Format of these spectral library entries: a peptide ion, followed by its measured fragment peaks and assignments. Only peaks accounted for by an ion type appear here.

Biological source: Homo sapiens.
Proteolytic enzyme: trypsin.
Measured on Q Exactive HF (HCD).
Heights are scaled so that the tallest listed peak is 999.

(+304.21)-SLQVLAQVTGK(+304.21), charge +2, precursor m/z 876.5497
305.215 = 614 [tag ion]; 392.247 = 248 [b1]; 451.320 = 999 [y1];
505.332 = 170 [b2]; 508.342 = 518 [y2]; 609.390 = 389 [y3];
633.391 = 484 [b3]; 708.460 = 185 [y4]; 732.458 = 410 [b4];
836.517 = 142 [y5]; 845.543 = 339 [b5]; 868.038 = 185 [p-NH3++];
907.554 = 262 [y6]; 916.580 = 247 [b6]; 1020.641 = 187 [y7];
1044.641 = 237 [b7]; 1143.706 = 147 [b8]
Certainty: very strong, 99%

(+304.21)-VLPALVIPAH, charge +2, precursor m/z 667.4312
110.072 = 287 [imm H]; 141.103 = 31 [internal PA-CO]; 156.077 = 999 [y1];
169.098 = 41 [internal PA]; 211.145 = 21 [internal LP]; 227.114 = 167 [y2];
282.182 = 52 [internal LPA]; 305.214 = 44 [tag ion]; 306.157 = 51 [y3-H2O];
324.167 = 557 [y3]; 376.288 = 57 [a1]; 381.250 = 42 [internal PALV];
404.283 = 310 [b1]; 437.252 = 52 [y4]; 489.374 = 17 [a2];
494.335 = 35 [internal PALVI]; 517.368 = 473 [b2]; 657.463 = 27 [a4];
685.458 = 307 [b4]; 770.549 = 42 [a5]; 798.543 = 397 [b5];
869.617 = 23 [a6]; 897.611 = 287 [b6]; 1010.695 = 77 [b7]
Certainty: very strong, 99%

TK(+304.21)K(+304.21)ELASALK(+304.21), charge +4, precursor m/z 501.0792
102.056 = 92 [imm E]; 305.215 = 590 [tag ion]; 451.321 = 999 [y1];
483.834 = 103 [b3++]; 484.336 = 115 [b3++ iso1]; 516.348 = 57 [b2-H2O];
534.359 = 103 [b2]; 548.355 = 167 [b4++]; 548.858 = 197 [b4++ iso1];
564.406 = 327 [y2]; 635.444 = 87 [y3]; 722.475 = 149 [y4]
Certainty: very strong, 99%

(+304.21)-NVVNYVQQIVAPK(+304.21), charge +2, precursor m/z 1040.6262
136.076 = 33 [imm Y]; 257.125 = 39 [internal QQ]; 305.215 = 101 [tag ion];
419.258 = 201 [b1]; 451.321 = 241 [y1]; 490.332 = 82 [a2];
518.326 = 200 [b2]; 548.374 = 999 [y2]; 617.395 = 204 [b3];
619.411 = 342 [y3]; 718.480 = 129 [y4]; 731.439 = 192 [b4];
831.565 = 44 [y5]; 866.508 = 52 [a5]; 894.503 = 194 [b5];
993.572 = 170 [b6]; 994.574 = 196 [b6 iso1]; 1121.631 = 85 [b7];
1122.633 = 107 [b7 iso1]; 1249.689 = 85 [b8]; 1362.774 = 51 [b9];
1461.841 = 33 [b10]
Certainty: very strong, 99%